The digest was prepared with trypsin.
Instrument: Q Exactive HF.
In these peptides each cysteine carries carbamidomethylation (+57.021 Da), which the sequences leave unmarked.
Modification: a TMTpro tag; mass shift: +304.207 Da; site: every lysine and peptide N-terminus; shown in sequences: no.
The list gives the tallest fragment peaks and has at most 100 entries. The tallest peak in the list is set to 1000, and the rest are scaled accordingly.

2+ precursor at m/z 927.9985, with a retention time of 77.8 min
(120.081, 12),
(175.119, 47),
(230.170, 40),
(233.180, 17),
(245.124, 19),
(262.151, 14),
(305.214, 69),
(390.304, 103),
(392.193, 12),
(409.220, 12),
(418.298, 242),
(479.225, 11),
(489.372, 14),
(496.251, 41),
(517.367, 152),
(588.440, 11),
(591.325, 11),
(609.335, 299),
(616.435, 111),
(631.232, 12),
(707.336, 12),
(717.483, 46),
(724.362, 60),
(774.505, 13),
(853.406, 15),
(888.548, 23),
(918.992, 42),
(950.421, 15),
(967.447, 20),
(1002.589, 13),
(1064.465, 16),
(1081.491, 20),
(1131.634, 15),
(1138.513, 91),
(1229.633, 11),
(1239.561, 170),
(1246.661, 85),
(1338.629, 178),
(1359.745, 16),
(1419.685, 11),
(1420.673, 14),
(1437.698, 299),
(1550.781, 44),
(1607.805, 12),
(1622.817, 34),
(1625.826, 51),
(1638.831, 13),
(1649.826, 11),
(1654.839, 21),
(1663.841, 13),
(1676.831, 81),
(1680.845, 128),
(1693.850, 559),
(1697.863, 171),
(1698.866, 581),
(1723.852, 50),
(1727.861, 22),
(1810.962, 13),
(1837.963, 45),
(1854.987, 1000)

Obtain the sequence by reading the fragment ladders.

Neutral mass 1853.982 Da (precursor m/z 927.9985, 2+).

y series, read from the C-terminus, starting from water plus a proton (19.018):
y1 175.119: +156.101 = R
y2 262.151: +87.032 = S
y3 409.220: +147.069 = F
y4 496.251: +87.031 = S
y5 609.335: +113.084 = L/I
y6 724.362: +115.027 = D
y7 853.406: +129.044 = E
y8 967.447: +114.041 = N
y9 1081.491: +114.044 = N
y10 1138.513: +57.022 = G
y11 1239.561: +101.048 = T
y12 1338.629: +99.068 = V
y13 1437.698: +99.069 = V
From the final y ion to the whole peptide (MH+): 417.29 = L/I with the terminal +304.21

For the b series, read from the N-terminus and start from a proton (1.007):
b1 418.298: +417.291 = L/I with the terminal +304.21
b2 517.367: +99.069 = V
b3 616.435: +99.068 = V
b4 717.483: +101.048 = T
b5 774.505: +57.022 = G
b6 888.548: +114.043 = N
b7 1002.589: +114.041 = N
b8 1131.634: +129.045 = E
b9 1246.661: +115.027 = D
b10 1359.745: +113.084 = L/I

Matched peptide: IVVTGNNEDISFSR. Calculated mass: 1853.981 Da. The steps do not tell L from I, so the letters chosen there are not shown by the ladders.

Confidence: 99%
Ions assigned:
120.08  immonium F
175.12  y1
245.12  y2-17
262.15  y2
305.21  tag ion
390.30  a1
392.19  y3-17
409.22  y3
418.30  b1
479.23  y4-17
489.37  a2
496.25  y4
517.37  b2
588.44  a3
591.33  y5-18
609.34  y5
616.44  b3
707.34  y6-17
717.48  b4
724.36  y6
774.51  b5
853.41  y7
888.55  b6
918.99  prec-18^2+
950.42  y8-17
967.45  y8
1002.59  b7
1064.47  y9-17
1081.49  y9
1131.63  b8
1138.51  y10
1229.63  b9-17
1239.56  y11
1246.66  b9
1338.63  y12
1359.75  b10
1419.69  y13-18
1420.67  y13-17
1437.70  y13
1663.84  b13-17
1854.99  prec